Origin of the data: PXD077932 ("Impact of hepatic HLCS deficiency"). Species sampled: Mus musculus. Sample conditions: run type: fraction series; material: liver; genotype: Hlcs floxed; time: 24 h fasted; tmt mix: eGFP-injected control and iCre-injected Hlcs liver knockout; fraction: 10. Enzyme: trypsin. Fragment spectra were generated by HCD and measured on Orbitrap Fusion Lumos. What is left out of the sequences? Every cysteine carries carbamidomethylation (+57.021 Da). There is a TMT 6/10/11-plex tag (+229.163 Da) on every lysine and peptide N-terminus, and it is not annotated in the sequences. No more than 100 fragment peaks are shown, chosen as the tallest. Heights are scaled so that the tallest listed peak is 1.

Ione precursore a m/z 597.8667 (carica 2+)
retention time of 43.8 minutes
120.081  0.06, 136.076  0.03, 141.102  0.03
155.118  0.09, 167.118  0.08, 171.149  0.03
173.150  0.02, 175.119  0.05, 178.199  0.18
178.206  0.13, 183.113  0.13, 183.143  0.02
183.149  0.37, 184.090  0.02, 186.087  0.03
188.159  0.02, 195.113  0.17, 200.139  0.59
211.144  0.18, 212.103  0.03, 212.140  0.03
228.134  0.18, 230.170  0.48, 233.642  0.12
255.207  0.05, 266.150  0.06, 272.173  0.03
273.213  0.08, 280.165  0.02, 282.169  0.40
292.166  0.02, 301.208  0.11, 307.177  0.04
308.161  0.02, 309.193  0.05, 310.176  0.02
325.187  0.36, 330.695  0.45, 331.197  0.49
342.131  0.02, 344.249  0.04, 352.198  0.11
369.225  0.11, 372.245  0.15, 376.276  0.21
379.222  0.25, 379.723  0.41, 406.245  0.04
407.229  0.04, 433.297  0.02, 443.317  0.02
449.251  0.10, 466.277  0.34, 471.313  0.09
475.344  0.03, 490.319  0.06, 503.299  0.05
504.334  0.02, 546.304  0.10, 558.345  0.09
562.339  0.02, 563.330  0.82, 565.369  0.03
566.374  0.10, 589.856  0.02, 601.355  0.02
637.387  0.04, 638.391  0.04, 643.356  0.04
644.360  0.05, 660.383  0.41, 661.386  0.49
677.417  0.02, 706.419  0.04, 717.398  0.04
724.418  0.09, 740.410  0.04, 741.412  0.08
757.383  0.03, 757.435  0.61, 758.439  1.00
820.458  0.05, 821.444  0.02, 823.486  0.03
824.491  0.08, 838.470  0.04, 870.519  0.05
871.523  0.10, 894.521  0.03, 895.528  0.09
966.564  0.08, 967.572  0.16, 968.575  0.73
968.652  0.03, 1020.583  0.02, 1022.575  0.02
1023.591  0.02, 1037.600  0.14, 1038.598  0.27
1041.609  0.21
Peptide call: AAVSFNK
Match confidence: very likely, 90%
Precursor error: +1.2 ppm; Intensity explained: 11%; Bond coverage: 6 of 6
Explained peaks: y1 = 376.276, y2 = 490.319, y3 = 637.387, y4 = 724.418, y5 = 823.486, y6 = 894.521, b1 = 301.208, b2 = 372.245, b3 = 471.313, b4 = 558.345, a1 = 273.213, a2 = 344.249, a3 = 443.317, imm(F) = 120.081, tag ion = 230.170